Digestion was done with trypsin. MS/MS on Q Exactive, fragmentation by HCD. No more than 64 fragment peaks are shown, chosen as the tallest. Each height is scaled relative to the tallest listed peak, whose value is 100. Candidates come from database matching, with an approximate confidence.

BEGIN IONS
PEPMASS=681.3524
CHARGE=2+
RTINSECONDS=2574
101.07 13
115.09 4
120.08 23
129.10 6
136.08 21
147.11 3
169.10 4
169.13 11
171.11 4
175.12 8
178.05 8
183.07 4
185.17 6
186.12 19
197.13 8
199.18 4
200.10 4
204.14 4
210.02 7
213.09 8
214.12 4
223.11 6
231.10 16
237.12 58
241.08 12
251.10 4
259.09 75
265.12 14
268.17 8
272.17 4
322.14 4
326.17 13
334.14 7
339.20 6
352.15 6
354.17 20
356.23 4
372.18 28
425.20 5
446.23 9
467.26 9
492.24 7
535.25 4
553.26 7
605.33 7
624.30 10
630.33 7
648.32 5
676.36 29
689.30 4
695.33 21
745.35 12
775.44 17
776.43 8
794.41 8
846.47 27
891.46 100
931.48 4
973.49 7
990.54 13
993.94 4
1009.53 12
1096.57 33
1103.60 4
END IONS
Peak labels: y1+ +K at 147.11, y3+ +YD at 425.20, y4+ +Q at 553.26, y5+ +A at 624.30, y6+ +A at 695.33, y7+ +V at 794.41, y8+ +P at 891.46, y8++ at 446.23, y9+ +V at 990.54, y10+ +I at 1103.60, b2+ +EE at 259.09, b3+ +I at 372.18, y1-H2O+ at 129.10, y4-H2O+ at 535.25, y9-NH3+ at 973.49, b2-H2O+ at 241.08, b3-H2O+ at 354.17, a2+ at 231.10, internal VP-CO at 169.13, internal VA at 171.11, internal VP at 197.13, internal AQ at 200.10, internal PVA at 268.17, internal PVAA at 339.20, internal PVAAQ at 467.26, internal PVAAQY at 630.33, imm Q at 101.07, imm Y at 136.08
Proposed peptides:
#1 EEIVPVAAQYDK - high
Elemental formula: C61H96N14O21 | Monoisotopic mass: 1360.6874 Da | Share of listed intensity explained: 53% | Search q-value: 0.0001